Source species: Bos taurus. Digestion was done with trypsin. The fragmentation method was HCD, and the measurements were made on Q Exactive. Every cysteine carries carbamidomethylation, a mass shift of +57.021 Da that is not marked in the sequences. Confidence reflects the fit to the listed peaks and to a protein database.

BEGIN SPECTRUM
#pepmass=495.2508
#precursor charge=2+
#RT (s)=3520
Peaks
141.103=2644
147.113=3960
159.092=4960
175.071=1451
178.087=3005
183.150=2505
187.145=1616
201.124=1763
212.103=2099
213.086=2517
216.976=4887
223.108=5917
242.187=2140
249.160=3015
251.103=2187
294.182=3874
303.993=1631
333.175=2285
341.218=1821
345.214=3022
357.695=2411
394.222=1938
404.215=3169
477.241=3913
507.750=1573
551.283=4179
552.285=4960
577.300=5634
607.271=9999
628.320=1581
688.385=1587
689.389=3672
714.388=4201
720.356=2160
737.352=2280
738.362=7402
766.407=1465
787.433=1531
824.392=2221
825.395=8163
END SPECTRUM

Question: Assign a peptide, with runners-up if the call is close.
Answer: DSPLPDAFK (almost certain)

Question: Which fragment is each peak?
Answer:
147.113	y1
175.071	a2
294.182	y2
394.222	y7^2
577.300	y5
607.271	b6-18
787.433	y7
Another precursor seems to contribute: YSWFAGEK, 2+, precursor 494.23. Ions: b2 251.103, y3 333.175, y4 404.215, y5 551.283, y7 824.392